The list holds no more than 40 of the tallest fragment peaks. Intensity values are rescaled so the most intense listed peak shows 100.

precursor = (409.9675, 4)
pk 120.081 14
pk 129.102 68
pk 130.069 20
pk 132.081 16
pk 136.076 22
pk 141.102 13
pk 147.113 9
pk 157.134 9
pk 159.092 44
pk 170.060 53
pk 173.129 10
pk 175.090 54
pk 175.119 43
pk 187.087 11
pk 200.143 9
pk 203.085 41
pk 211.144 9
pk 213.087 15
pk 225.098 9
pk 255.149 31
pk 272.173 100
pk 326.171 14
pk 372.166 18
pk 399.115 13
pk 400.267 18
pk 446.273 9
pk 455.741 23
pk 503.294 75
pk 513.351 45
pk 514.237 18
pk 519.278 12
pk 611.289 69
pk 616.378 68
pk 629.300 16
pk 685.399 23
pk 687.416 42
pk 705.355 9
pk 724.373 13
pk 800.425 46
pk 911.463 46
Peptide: LSC(cam)KPDIVLPHSDR (90%)
Modified residues: carbamidomethylation on C3; Formula: C70H117N21O22S; Monoisotopic mass: 1635.8403 Da; Precursor error: +0.4 ppm; Intensity explained: 13%; Backbone bonds with an ion: 4 of 13; Protein: Protein-lysine N-trimethyltransferase SMYD5 (LOC118276354, A0A2H1VJK9); Residues the ladder does not order: L1-V8, H11-D13
Fragment annotation:
611.289 → y(5)
175.119 → y(1)
514.237 → y(4)
724.373 → y(6)
173.129 → a(2)

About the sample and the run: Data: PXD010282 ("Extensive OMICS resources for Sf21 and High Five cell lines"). Species in the dataset: Spodoptera frugiperda and Trichoplusia ni. The protease here was trypsin. Note that fragments of known charge are reported as if singly charged.